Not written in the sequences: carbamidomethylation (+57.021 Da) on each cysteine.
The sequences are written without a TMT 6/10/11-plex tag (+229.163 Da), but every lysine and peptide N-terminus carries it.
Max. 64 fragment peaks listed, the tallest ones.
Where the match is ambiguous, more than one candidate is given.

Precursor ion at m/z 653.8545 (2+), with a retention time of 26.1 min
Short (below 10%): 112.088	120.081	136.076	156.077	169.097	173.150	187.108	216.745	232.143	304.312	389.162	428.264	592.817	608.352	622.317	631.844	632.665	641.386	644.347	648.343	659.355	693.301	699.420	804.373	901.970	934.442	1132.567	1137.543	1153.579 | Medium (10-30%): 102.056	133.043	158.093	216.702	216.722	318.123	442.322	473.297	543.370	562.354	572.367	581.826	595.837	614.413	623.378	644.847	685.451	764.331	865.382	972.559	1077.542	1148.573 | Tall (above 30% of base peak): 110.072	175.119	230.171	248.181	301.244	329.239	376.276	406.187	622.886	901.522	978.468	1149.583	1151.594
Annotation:
ion	m/z
y1 +R	175.12
y3 +AC	406.19
y6 +ATD	693.30
y7 +A	764.33
y8 +T	865.38
y9 +L	978.47
b1 +V	329.24
b2 +L	442.32
b3 +T	543.37
b4 +A	614.41
b5 +A	685.45
b7 +TD	901.52
b8 +A	972.56
y1-NH3	158.09
y2-NH3	318.12
y3-NH3	389.16
a1	301.24
p-H2O++	644.85
R-NH3 immonium	112.09
C(cam) immonium	133.04
intact tag	230.17
Putative IDs:
1. VLTAATDACR | high, 99%
Mods: only the fixed ones; Chemical formula: C51[13C]4H96N15[15N]O18S; Mass error: +2.3 ppm; Bonds covered: 8 of 9; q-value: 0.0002

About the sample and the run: Species: Rattus norvegicus. Recorded for this sample: material: adenohypophysis; multiplexed conditions: negative control and GnRH (gonadorelin) treated. Enzymatic digestion was performed using trypsin. Instrument = Q Exactive HF; fragmentation = HCD.